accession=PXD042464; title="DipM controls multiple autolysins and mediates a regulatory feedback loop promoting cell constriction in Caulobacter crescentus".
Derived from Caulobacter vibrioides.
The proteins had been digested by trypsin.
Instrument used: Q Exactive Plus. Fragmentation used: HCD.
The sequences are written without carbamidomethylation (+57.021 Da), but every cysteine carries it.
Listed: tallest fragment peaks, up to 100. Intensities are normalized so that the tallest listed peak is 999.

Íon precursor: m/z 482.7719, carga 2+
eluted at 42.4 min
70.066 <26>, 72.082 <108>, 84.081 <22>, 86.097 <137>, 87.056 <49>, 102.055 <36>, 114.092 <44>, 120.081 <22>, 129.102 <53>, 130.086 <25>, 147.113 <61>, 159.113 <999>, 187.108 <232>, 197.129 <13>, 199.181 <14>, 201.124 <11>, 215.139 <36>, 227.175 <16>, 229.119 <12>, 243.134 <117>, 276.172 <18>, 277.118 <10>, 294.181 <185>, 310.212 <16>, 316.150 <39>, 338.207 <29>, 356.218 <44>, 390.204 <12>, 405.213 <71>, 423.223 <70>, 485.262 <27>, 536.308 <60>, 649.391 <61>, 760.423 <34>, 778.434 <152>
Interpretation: SVELIEFK (very strong)
Modifications: none
Calculated mass: 963.5277 Da
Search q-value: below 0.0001
Protein: Acylamino-acid-releasing enzyme (CCNA_03355, A0A0H3CC42)
Taxon: Caulobacter vibrioides
Precursor neutral mass: 963.529 Da
Order not shown by the fragments: S1-V2
Ion assignments:
* 147.113 = y1
* 294.181 = y2
* 423.223 = y3
* 536.308 = y4
* 649.391 = y5
* 778.434 = y6
* 187.108 = b2
* 316.150 = b3
* 129.102 = y1-H2O
* 130.086 = y1-NH3
* 276.172 = y2-H2O
* 405.213 = y3-H2O
* 760.423 = y6-H2O
* 159.113 = a2
* 199.181 = LI-CO internal
* 201.124 = VE-CO internal
* 215.139 = EL-CO internal
* 227.175 = LI internal
* 229.119 = VE internal
* 243.134 = EL internal
* 277.118 = EF internal
* 338.207 = ELI-H2O internal
* 356.218 = ELI internal
* 390.204 = IEF internal
* 485.262 = ELIE internal
* 72.082 = imm V
* 84.081 = imm K-NH3
* 86.097 = imm L/I
* 102.055 = imm E
* 120.081 = imm F